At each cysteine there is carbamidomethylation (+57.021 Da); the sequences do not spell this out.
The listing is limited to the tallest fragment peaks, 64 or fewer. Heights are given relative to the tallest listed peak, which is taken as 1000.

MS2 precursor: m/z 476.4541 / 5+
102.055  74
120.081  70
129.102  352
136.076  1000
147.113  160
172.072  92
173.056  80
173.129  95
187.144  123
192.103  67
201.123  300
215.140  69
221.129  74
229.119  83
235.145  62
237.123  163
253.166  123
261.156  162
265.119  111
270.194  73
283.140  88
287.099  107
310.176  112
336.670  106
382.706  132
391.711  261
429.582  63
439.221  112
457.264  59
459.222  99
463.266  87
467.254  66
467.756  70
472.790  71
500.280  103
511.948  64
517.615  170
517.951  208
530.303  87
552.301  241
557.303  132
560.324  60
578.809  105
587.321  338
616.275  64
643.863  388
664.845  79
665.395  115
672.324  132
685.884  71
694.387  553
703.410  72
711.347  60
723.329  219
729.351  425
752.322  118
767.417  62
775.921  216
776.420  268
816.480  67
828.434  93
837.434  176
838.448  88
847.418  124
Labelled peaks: {"147.113": "y1 +K", "261.156": "y2 +N", "560.324": "y4 +WI", "816.480": "y6 +KQ", "472.790": "y7++ +K", "530.303": "y8++ +D", "587.321": "y9++ +N", "643.863": "y10++ +L", "429.582": "y10+++", "694.387": "y11++ +T", "463.266": "y11+++", "775.921": "y12++ +Y", "517.615": "y12+++", "270.194": "b2 +LR", "500.280": "b4 +TE", "557.303": "b5 +G", "672.324": "b6 +D", "336.670": "b6++", "729.351": "b7 +G", "828.434": "b8 +V", "129.102": "y1-H2O", "578.809": "y9-NH3++", "685.884": "y11-NH3++", "767.417": "y12-NH3++", "253.166": "b2-NH3", "711.347": "b7-H2O", "837.434": "b15-NH3++", "173.056": "int. GD", "187.144": "int. TL-CO", "215.140": "int. TL", "237.123": "int. YT-CO", "265.119": "int. YT", "102.055": "imm E", "136.076": "imm Y", "517.951": "y12+++ M+1", "776.420": "y12++ M+1"}
Candidate sequences:
1) LRTEGDGVYTLNDKKQWINK: firm
Modifications: none
Elemental formula: C105H168N30O33
Calculated mass: 2377.2390 Da
Explained intensity: 68%
Measured neutral mass: 2377.234 Da
Residues whose order the peaks leave open: L1-R2, T3-E4, K15-Q16, W17-I18

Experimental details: Material from Homo sapiens was analysed. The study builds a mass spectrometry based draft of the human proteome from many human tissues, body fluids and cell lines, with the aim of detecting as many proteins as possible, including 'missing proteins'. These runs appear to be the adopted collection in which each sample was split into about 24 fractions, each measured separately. Proteins were proteolysed with trypsin. The data were collected using HCD fragmentation.